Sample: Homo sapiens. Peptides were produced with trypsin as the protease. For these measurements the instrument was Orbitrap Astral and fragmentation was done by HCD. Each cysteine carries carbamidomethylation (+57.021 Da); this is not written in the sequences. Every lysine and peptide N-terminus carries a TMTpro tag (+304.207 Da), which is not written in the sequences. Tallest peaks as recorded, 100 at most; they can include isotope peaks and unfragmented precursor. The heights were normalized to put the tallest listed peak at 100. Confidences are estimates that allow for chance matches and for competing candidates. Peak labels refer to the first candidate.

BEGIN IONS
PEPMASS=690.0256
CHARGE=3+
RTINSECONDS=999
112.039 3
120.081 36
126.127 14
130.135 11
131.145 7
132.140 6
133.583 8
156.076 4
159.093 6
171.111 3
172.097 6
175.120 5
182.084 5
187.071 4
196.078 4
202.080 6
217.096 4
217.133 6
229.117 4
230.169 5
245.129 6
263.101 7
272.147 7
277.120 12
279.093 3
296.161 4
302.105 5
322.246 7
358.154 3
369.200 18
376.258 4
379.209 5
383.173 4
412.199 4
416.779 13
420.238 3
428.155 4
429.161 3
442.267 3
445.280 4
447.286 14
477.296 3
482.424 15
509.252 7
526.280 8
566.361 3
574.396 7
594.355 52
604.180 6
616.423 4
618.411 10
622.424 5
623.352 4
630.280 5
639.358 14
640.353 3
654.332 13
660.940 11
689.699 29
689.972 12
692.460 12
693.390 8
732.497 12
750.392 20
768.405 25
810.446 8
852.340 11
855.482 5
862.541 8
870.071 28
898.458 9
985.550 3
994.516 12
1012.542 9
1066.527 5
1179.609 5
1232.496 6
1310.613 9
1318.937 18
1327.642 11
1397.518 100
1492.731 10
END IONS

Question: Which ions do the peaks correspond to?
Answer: 594.355 b3, 120.081 immonium F, 768.405 y6, 750.392 y6-H2O, 126.127 reporter ion, 639.358 y5, 447.286 b2, 994.516 y8-H2O, 130.135 reporter ion, 1327.642 y12, 1310.613 y12-NH3, 1012.542 y8, 898.458 y7-NH3, 526.280 y4, 131.145 reporter ion, 509.252 y4-NH3, 202.080 GGS internal, 132.140 reporter ion, 855.482 b6, 175.120 y1, 379.209 y3, 376.258 b1, 566.361 a3

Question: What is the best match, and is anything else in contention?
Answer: AAFFGGSNPFEIFFGR
P(correct): 99%

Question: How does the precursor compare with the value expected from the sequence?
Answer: Compared with the calculated m/z (690.0252), the error amounts to +0.5 ppm.

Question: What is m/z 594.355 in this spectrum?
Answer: m/z 594.355 represents b3, namely the first 3 residues (AAF), charge 1+.

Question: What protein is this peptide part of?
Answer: DnaJ homolog subfamily B member 4 (DNAJB4, Q9UDY4), residues 99 to 114.

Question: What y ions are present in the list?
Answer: y1, y3, y4, y5, y6, y8 and y12.